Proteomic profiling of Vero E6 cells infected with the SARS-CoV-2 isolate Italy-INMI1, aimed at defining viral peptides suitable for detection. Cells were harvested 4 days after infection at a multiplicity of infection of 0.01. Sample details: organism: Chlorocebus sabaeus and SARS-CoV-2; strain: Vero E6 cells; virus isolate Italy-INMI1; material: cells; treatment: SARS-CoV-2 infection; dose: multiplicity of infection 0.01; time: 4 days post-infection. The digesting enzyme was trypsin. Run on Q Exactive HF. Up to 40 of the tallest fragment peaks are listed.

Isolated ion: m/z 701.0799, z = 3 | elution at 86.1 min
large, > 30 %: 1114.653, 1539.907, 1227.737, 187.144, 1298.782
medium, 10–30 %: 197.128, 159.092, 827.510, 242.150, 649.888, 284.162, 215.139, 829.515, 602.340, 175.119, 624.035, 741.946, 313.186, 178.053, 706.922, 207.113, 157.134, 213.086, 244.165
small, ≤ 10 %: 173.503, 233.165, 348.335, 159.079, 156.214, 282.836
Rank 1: LTSFIGAIAIGDLVKSTLGPK (prob. 0.90)
Modifications: none
Chemical formula: C97H165N23O28
Calculated mass: 2100.2194 Da
Mass error: -0.7 ppm
Matched intensity: 72%
Backbone bonds with an ion: 9 of 20
Observed mass: 2100.218 Da
Order taken from the database: L1-T2, S3-I5, A7-I8, G11-L13, V14-K15, S16-G19, P20-K21
Explained peaks: 187.14 [a2], 197.13 [b2-H2O], 215.14 [b2], 242.15 [IGA internal], 244.17 [y2], 284.16 [b3-H2O], 313.19 [GAIA internal], 602.34 [y6], 649.89 [y13^2+], 741.95 [y15^2+], 829.52 [y8], 1114.65 [y11], 1227.74 [y12], 1298.78 [y13], 1539.91 [y16]